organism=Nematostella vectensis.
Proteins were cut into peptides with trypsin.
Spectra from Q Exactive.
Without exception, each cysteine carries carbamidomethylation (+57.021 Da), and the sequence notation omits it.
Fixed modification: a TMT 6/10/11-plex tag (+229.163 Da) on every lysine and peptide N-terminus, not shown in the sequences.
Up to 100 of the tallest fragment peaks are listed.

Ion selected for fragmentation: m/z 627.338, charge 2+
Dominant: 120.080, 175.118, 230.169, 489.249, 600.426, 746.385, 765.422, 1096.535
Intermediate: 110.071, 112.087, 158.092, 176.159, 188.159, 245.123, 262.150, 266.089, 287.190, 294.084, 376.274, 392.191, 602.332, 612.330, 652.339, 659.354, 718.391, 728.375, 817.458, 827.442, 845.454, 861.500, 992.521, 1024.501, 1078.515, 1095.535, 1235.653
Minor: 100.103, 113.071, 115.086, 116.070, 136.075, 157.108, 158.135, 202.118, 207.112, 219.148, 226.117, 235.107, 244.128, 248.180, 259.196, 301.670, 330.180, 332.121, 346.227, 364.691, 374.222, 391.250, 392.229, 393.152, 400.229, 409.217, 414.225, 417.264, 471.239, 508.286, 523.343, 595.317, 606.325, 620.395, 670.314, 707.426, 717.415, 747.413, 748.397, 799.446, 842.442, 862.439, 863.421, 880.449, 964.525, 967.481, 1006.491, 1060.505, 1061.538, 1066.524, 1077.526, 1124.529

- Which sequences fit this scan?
  * GSDIGSVFSR | 99%

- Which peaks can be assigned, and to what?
  imm(R-NH3) = 112.087; imm(F) = 120.080; y1-H2O = 157.108; y1-NH3 = 158.092; y1 = 175.118; int FS-CO = 207.112; int GSV-H2O = 226.117; tag ion = 230.169; int FS = 235.107; int GSV = 244.128; y2-NH3 = 245.123; a1 = 259.196; y2 = 262.150; b1 = 287.190; a2 = 346.227; b2 = 374.222; y3-NH3 = 392.191; y3 = 409.217; b3-H2O = 471.239; b3 = 489.249; y4 = 508.286; y5 = 595.317; b4 = 602.332; y6 = 652.339; b5 = 659.354; a6 = 718.391; b6-H2O = 728.375; b6 = 746.385; y7-H2O = 747.413; y7-NH3 = 748.397; y7 = 765.422; a7 = 817.458; b7-H2O = 827.442; b7 = 845.454; y8-H2O = 862.439; y8-NH3 = 863.421; y8 = 880.449; a8 = 964.525; y9 = 967.481; b8 = 992.521; b9-H2O = 1061.538

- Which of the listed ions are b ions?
  b1, b2, b3, b4, b5, b6, b7 and b8.

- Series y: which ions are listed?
  y1, y2, y3, y4, y5, y6, y7, y8 and y9.

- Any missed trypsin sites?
  No missed cleavages.

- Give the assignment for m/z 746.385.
  The peak at m/z 746.385 belongs to b6, i.e. the first 6 residues (GSDIGS), charge 1+.